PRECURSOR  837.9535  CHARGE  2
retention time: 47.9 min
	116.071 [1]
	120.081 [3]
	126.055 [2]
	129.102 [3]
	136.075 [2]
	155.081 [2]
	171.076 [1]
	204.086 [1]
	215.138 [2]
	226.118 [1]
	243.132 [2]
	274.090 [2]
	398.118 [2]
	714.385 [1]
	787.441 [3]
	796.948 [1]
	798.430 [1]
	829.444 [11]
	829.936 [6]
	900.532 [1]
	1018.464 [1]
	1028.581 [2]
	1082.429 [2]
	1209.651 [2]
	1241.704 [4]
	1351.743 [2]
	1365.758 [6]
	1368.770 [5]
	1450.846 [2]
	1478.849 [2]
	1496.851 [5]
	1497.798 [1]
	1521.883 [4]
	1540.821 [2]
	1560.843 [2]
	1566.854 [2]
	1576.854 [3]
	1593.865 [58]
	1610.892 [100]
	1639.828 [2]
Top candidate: LETM[Oxidation]RQLGSLQRLN, probability 0.90
PTMs: oxidation on M4; Chemical formula: C69H123N23O23S; Monoisotopic mass: 1673.8883 Da; Mass error: +2.5 ppm; Bond coverage: 4 of 13; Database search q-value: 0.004; Protein match: Ameloblastin (AMBN, Q9NP70); Protein positions: 44-57; Organism: Homo sapiens
Fragment annotation:
	116.071 [1] n/a
	120.081 [3] n/a
	126.055 [2] n/a
	129.102 [3] n/a
	136.075 [2] n/a
	155.081 [2] n/a
	171.076 [1] n/a
	204.086 [1] n/a
	215.138 [2] a2
	226.118 [1] n/a
	243.132 [2] b2
	274.090 [2] n/a
	398.118 [2] n/a
	714.385 [1] n/a
	787.441 [3] y7
	796.948 [1] n/a
	798.430 [1] n/a
	829.444 [11] precursor-NH3(2+)
	829.936 [6] n/a
	900.532 [1] y8
	1018.464 [1] n/a
	1028.581 [2] y9
	1082.429 [2] n/a
	1209.651 [2] b11-CH4SO
	1241.704 [4] n/a
	1351.743 [2] n/a
	1365.758 [6] b12-CH4SO
	1368.770 [5] y12-CH4SO
	1450.846 [2] n/a
	1478.849 [2] b13-CH4SO
	1496.851 [5] n/a
	1497.798 [1] n/a
	1521.883 [4] n/a
	1540.821 [2] n/a
	1560.843 [2] n/a
	1566.854 [2] n/a
	1576.854 [3] n/a
	1593.865 [58] n/a
	1610.892 [100] n/a
	1639.828 [2] n/a

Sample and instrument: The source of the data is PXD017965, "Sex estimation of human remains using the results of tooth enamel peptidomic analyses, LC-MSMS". Organism of origin: Homo sapiens. Recorded for this sample: material: tooth enamel (archaeological remains). No protease was used to prepare these peptides. Measurements were performed with Q Exactive as the instrument.